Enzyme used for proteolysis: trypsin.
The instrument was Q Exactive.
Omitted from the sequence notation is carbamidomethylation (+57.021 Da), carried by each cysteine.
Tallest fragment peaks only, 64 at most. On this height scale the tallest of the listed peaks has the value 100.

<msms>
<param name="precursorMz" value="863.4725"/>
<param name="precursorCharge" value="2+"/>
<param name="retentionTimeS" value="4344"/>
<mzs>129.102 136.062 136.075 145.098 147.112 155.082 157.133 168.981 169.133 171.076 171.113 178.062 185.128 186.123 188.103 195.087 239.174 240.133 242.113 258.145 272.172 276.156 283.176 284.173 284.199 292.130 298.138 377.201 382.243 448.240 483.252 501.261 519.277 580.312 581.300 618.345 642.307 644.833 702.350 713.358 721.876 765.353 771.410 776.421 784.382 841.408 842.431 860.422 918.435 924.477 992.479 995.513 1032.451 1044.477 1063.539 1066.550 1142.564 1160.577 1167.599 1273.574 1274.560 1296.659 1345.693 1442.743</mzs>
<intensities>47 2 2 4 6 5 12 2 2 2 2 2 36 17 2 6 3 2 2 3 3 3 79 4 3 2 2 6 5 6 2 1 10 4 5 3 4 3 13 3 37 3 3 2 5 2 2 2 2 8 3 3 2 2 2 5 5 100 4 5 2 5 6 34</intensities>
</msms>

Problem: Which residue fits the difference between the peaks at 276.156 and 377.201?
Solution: The gap is 101.045, which matches threonine (T), residue mass 101.048.

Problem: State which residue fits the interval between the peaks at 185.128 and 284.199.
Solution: Observed difference: 99.071. Matching residue: valine (V). Residue mass: 99.068.

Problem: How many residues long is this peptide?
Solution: It has 18 residues.

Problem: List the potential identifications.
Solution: ALVPGKPAESSAVAATEK - high, 99%

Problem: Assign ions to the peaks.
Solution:
- y1+, 147.112
- y2+, 276.156
- y3+, 377.201
- y4+, 448.240
- y5+, 519.277
- y6+, 618.345
- y8+, 776.421
- y10+, 992.479
- y12+, 1160.577
- y13++, 644.833
- y14+, 1345.693
- y15+, 1442.743
- y15++, 721.876
- y16++, 771.410
- b2+, 185.128
- b3+, 284.199
- y1-H2O+, 129.102
- y2-H2O+, 258.145
- y5-H2O+, 501.261
- y12-H2O+, 1142.564
- y15-NH3++, 713.358
- a2+, 157.133
- int PG, 155.082
- int AV, 171.113
- int GK, 186.123
- int PGK, 283.176
- int PAE, 298.138
- int VPGK, 382.243
- int PGKPAE, 580.312

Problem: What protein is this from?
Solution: NADH dehydrogenase [ubiquinone] 1 alpha subcomplex subunit 7 (EGK_10039, A0A8J8XV89, Macaca mulatta), residues 75 to 92.